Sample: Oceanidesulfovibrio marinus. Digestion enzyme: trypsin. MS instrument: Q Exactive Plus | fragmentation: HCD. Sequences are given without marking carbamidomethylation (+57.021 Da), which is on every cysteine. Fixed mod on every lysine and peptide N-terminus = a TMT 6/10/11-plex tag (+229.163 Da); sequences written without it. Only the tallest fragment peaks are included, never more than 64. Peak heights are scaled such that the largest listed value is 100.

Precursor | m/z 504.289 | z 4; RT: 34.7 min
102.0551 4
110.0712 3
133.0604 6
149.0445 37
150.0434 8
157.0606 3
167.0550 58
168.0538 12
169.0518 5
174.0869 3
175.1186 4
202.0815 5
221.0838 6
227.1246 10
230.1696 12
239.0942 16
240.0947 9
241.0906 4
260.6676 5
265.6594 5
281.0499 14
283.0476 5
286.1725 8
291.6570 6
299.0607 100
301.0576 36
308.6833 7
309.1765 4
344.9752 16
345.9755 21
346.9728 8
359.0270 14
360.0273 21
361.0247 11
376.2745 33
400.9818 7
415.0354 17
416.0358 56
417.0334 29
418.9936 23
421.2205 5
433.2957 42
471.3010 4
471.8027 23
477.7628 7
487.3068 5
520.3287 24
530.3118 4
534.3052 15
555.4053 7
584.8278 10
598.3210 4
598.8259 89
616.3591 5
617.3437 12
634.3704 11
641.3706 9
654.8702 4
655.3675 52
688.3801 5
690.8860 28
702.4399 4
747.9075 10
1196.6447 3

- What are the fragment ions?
  376.2745 = y1, 433.2957 = y2, 520.3287 = y3, 260.6676 = y3^2, 634.3704 = y4, 421.2205 = b5^2, 477.7628 = b6^2, 534.3052 = b7^2, 1196.6447 = b8, 598.8259 = b8^2, 655.3675 = b9^2, 690.8860 = b10^2, 747.9075 = b11^2, 616.3591 = y4-H2O, 617.3437 = y4-NH3, 308.6833 = y4-H2O^2, 309.1765 = y4-NH3^2, 688.3801 = y5-NH3, 102.0551 = immonium E, 230.1696 = intact tag

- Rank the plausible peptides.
  NDRPEILELANSGK, probability 0.99